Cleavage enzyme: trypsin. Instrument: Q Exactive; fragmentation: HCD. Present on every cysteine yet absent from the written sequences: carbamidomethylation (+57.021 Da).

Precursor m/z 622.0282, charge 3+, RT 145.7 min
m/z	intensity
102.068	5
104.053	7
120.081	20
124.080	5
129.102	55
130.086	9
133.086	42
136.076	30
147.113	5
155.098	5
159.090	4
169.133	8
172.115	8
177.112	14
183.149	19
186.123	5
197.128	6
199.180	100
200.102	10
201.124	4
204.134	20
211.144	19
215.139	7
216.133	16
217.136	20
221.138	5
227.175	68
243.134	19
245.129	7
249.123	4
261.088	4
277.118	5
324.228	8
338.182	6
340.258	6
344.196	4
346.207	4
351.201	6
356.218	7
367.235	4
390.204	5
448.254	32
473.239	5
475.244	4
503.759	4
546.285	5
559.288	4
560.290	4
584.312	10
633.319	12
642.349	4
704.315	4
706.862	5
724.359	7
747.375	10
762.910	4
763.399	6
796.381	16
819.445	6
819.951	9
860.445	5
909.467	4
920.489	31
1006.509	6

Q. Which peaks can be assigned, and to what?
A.
199.180 → a(2)
227.175 → b(2)
129.102 → y(1)-H2O
448.254 → y(4)
920.489 → y(8)
120.081 → imm(F)
204.134 → y(2)
243.134 → int(LE)
216.133 → int(SK)
130.086 → y(1)-NH3
819.951 → y(14)^2+ isotope
169.133 → int(PV-CO)
724.359 → y(6)
356.218 → int(ILE)
245.129 → int(PF)
215.139 → int(LE-CO)
819.445 → y(14)^2+
340.258 → b(3)
197.128 → int(PV)
351.201 → y(3)
473.239 → int(PVFE)
186.123 → y(2)-H2O
147.113 → y(1)
390.204 → int(LEF)
277.118 → int(EF)
249.123 → int(EF-CO)
762.910 → y(13)^2+
344.196 → int(PVF)
559.288 → y(5)-H2O

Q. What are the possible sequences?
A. LLILEFSKPVFEPFGK
Match probability: 99%

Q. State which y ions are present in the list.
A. y1, y2, y3, y4, y6, y8, y13 and y14.

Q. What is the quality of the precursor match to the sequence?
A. Since the calculated m/z is 622.0255, the error works out to +4.4 ppm.